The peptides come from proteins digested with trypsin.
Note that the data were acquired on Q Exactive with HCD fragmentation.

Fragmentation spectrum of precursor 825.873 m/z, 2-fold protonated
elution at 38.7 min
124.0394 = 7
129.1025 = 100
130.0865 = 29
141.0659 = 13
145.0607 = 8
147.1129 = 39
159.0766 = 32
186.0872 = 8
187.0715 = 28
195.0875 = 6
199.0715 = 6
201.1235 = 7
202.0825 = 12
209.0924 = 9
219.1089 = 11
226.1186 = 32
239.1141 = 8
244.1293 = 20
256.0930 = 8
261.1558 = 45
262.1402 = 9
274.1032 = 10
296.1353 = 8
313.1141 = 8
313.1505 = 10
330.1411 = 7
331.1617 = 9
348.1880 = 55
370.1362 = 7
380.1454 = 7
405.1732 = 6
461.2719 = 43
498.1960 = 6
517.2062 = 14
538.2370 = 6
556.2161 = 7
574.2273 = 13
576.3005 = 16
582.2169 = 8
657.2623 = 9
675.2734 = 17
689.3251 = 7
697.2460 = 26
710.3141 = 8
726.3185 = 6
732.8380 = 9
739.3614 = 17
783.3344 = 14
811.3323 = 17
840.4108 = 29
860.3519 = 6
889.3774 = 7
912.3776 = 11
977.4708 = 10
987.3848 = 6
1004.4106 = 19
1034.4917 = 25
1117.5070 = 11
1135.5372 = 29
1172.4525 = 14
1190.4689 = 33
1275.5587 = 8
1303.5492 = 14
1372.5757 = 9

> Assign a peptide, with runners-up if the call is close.
GESGGQTGHTYDISNK - 99%

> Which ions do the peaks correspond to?
y1 (147.1129); y2 (261.1558); y3 (348.1880); y4 (461.2719); y5 (576.3005); y6 (739.3614); y7 (840.4108); y8 (977.4708); y9 (1034.4917); y10 (1135.5372); y13^2 (689.3251); y14^2 (732.8380); b2 (187.0715); b3 (274.1032); b9 (811.3323); b10 (912.3776); b12 (1190.4689); b13 (1303.5492); y1-H2O (129.1025); y1-NH3 (130.0865); y2-NH3 (244.1293); y3-NH3 (331.1617); b3-H2O (256.0930); b4-H2O (313.1141); b5-H2O (370.1362); b6-H2O (498.1960); b12-H2O (1172.4525); b14-H2O (1372.5757); a2 (159.0766); a9 (783.3344); a13 (1275.5587); int. SG (145.0607); int. GQ (186.0872); int. GH (195.0875); int. IS (201.1235); int. SN (202.0825); int. HT (239.1141); int. TGH (296.1353); int. SGGQ (330.1411); int. TYD (380.1454); int. HTYD (517.2062)

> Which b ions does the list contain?
b2, b3, b9, b10, b12 and b13.

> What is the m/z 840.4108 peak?
The peak at m/z 840.4108 is the ion y7, which here means the last 7 residues (TYDISNK), charge 1+.

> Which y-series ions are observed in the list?
y1, y2, y3, y4, y5, y6, y7, y8, y9, y10, y13 and y14.

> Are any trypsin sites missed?
It has none.